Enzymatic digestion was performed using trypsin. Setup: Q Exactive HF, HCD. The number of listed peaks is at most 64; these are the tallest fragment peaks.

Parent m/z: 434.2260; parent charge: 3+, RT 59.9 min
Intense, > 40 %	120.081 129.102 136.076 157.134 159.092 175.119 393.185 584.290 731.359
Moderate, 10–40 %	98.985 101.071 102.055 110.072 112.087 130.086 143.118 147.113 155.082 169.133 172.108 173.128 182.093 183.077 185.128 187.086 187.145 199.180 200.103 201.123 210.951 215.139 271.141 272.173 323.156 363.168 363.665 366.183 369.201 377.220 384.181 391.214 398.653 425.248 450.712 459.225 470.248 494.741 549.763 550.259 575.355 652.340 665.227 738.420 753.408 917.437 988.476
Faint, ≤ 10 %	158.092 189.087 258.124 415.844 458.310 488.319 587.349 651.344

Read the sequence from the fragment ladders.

Precursor neutral mass is 1299.656 Da (m/z 434.2260, charge state 3+).

Reading the y ions from the C-terminus, with water plus a proton (19.018) as the start:
y1 175.119: +156.101 = R
y2 369.201: +194.082 = H(+57.02)
y3 470.248: +101.047 = T
y4 584.290: +114.042 = N
y5 731.359: +147.069 = F
y6 917.437: +186.078 = W
y7 988.476: +71.039 = A
From the end of the y ladder to the whole peptide (MH+): 312.19 = tentatively R + R

Together the steps give <gap 312.19>AWFNTH(cam)R, with each open stretch written as its mass.

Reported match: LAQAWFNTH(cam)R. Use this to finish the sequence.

The gap of 312.19 is LAQ, calculated 312.180.
Peptide mass: 1299.647 Da (calculated).

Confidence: very likely
What each peak is:
m/z 175.119: y1
m/z 120.081: imm(F)
m/z 731.359: y5
m/z 157.134: a2
m/z 159.092: imm(W)
m/z 584.290: y4
m/z 110.072: imm(H)
m/z 550.259: y8-NH3²⁺
m/z 200.103: internal AQ
m/z 101.071: imm(Q)
m/z 363.168: internal FNT
m/z 988.476: y7
m/z 917.437: y6
m/z 185.128: b2
m/z 470.248: y3
m/z 366.183: y5²⁺
m/z 450.712: y6-NH3²⁺
m/z 494.741: y7²⁺
m/z 549.763: y8-H2O²⁺
m/z 459.225: y6²⁺
m/z 369.201: y2
m/z 112.087: imm(R-NH3)
m/z 172.108: internal AQ-CO
m/z 271.141: internal AQA
m/z 158.092: y1-NH3
m/z 258.124: internal AW